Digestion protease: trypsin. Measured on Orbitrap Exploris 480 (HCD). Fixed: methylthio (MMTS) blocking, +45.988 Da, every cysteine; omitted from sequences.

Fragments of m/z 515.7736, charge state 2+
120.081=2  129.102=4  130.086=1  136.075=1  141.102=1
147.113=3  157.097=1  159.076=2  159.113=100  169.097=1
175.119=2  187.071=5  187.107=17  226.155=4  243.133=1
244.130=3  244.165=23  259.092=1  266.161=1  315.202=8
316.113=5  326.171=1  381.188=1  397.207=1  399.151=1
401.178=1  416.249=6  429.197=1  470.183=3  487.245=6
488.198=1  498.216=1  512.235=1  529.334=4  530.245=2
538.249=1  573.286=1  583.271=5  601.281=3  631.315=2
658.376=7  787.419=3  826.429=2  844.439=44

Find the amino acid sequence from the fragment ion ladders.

The precursor at m/z 515.7736 with charge 2+ has a neutral mass of 1029.533 Da.

y ladder, starting at 19.018 for water plus a proton, read from the C-terminus:
y1 147.113: +128.095 = K
y2 244.165: +97.052 = P
y3 315.202: +71.037 = A
y4 416.249: +101.047 = T
y5 529.334: +113.085 = L/I
y6 658.376: +129.042 = E
y7 787.419: +129.043 = E
y8 844.439: +57.020 = G
From the final y ion to the full peptide (MH+): 186.10 = a gap that may be S + V (this step gives no order)

b series from the N-terminal end, starting value H+ (1.007):
b2 187.107: +186.100 = a gap that may be S + V (this step gives no order)
b3 244.130: +57.023 = G

Sequence with mass gaps: [186.100]GEELTAPK. I and L are not distinguished.

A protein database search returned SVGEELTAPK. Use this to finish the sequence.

The gap of 186.100 is SV, calculated 186.100.
Total: 1029.534 Da calculated, 1029.533 Da from the precursor.

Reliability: 99%
Fragment matches: a2 = 159.113; y8 = 844.439; y2 = 244.165; b2 = 187.107; y3 = 315.202; y6 = 658.376; y4 = 416.249; int. GEE = 316.113; int. GE = 187.071; y1-H2O = 129.102; y5 = 529.334; y2-H2O = 226.155; y1 = 147.113; y7 = 787.419; b3 = 244.130; y8-H2O = 826.429; int. GE-CO = 159.076; y1-NH3 = 130.086; int. GEEL = 429.197; int. VG = 157.097; int. EL = 243.133; int. EE = 259.092; b2-H2O = 169.097